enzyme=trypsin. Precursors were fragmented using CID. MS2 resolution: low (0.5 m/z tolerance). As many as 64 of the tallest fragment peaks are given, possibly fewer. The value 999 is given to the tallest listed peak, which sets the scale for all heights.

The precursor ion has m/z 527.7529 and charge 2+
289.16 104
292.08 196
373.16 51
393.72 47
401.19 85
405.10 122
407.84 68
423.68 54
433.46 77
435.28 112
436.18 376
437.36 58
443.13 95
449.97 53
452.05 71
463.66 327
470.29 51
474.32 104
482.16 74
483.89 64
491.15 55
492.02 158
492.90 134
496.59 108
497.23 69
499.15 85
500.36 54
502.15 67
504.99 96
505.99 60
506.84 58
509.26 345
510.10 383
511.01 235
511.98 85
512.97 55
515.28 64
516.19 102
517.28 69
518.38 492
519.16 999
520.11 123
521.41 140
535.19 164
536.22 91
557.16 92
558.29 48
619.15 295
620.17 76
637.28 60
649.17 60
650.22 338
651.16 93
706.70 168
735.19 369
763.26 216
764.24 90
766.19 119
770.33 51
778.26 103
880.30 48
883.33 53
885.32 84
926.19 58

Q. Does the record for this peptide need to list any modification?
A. Yes, the peptide carries dioxidation on M3.

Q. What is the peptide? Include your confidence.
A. GAM(+31.99)LDVFNR, 0.90

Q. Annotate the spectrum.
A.
* 518.38 = parent-H2O^2
* 436.18 = y3
* 650.22 = y5
* 463.66 = y7^2
* 619.15 = b6
* 763.26 = y6
* 292.08 = b3
* 535.19 = y4
* 405.10 = b4
* 766.19 = b7
* 289.16 = y2
* 651.16 = y5 M+1
* 764.24 = y6 M+1
* 499.15 = y8^2
* 620.17 = b6 M+1
* 502.15 = b5-H2O
* 437.36 = y3 M+1
* 880.30 = b8

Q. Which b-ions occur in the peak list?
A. b3, b4, b6, b7 and b8.

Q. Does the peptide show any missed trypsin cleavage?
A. Missed cleavages: none.

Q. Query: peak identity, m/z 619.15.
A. Peak at m/z 619.15, assigned b6: the first 6 residues (GAMLDV), charge 1+.

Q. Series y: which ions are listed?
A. y2, y3, y4, y5, y6, y7 and y8.